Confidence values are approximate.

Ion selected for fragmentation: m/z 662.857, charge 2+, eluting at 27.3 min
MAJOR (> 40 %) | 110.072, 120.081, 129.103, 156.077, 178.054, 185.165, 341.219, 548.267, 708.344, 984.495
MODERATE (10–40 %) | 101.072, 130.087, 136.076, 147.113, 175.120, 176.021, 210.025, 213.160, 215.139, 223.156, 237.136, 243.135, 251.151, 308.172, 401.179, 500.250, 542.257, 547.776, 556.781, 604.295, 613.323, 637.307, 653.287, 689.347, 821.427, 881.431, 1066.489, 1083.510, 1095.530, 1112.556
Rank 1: VIQYLAHVASSH
Probability: 99%
Formula: C60H93N17O17 | Monoisotopic mass: 1323.6935 Da | Cleavages seen: 9 of 11 | Taxon: Homo sapiens
Fragment matches: 101.072 [immonium Q], 110.072 [immonium H], 136.076 [immonium Y], 156.077 [y1], 185.165 [a2], 213.160 [b2], 237.136 [int(HV)], 308.172 [int(AHV)], 341.219 [b3], 401.179 [y4], 500.250 [y5], 547.776 [y10-H2O++], 548.267 [y10-NH3++], 556.781 [y10++], 613.323 [y11++], 637.307 [y6], 708.344 [y7], 821.427 [y8], 984.495 [y9], 1095.530 [y10-NH3], 1112.556 [y10]

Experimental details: The specimen is from Homo sapiens. Sample conditions: strain: HUVEC; material: endothelial cell lysate immunoprecipitate; treatment: VEGF; time: 30 min; extract: control IP (mouse IgG); method: nanoLC-MS/MS Q Exactive, label-free DDA. Precursor fragmentation: HCD.